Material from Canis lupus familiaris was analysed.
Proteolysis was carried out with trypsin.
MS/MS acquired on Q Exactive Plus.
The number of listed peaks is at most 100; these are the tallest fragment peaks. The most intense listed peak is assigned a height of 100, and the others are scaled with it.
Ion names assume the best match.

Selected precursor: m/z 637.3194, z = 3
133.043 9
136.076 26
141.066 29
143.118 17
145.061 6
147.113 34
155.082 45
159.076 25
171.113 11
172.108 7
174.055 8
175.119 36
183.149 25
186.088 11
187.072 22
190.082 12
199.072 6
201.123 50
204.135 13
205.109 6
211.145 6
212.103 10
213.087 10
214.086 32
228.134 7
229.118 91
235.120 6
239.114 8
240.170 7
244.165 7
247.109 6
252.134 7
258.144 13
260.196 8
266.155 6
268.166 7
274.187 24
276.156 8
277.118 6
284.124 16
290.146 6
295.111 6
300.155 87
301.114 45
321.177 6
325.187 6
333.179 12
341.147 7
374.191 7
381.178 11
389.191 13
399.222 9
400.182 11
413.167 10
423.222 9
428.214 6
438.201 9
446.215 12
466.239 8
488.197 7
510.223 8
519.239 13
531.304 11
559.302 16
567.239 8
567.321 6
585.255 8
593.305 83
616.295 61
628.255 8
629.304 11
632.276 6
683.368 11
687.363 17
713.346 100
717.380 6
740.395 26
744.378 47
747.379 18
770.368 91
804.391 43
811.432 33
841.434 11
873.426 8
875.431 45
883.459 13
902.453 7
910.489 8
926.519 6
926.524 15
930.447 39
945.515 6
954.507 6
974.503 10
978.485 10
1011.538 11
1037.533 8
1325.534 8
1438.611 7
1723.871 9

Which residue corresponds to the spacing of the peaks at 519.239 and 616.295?
The separation is 97.056, consistent with proline (P) at residue mass 97.053.

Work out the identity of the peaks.
147.113 [y1]; 204.135 [y2]; 333.179 [y3]; 519.239 [y5]; 616.295 [y6]; 713.346 [y7]; 770.368 [y8]; 883.459 [y9]; 1037.533 [y11]; 1723.871 [y18]; 187.072 [b2]; 284.124 [b3]; 341.147 [b4]; 438.201 [b5]; 632.276 [b7]; 873.426 [b9]; 930.447 [b10]; 428.214 [b9-H2O^2+]; 687.363 [b15-H2O^2+]; 159.076 [a2]; 902.453 [a10]; 252.134 [internal-PGP]; 268.166 [internal-GPI]; 325.187 [internal-GPIG]; 381.178 [internal-EPGP]; 389.191 [internal-PGPH]; 413.167 [internal-PGEE]; 446.215 [internal-PGPHG]; 510.223 [internal-PPGEE]; 559.302 [internal-PGPHGI]; 567.239 [internal-PPGEEG]

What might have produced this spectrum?
1) GEPGPHGIQGPIGPPGEEGK - firm

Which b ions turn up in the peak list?
b2, b3, b4, b5, b7, b9 and b10.

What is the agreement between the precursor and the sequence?
Theory gives m/z 637.3183; the error is then +1.8 ppm.

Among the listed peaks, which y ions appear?
y1, y2, y3, y5, y6, y7, y8, y9, y11 and y18.

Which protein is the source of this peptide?
Collagen type V alpha 2 chain (COL5A2, A0A8C0N620), residues 483 to 502.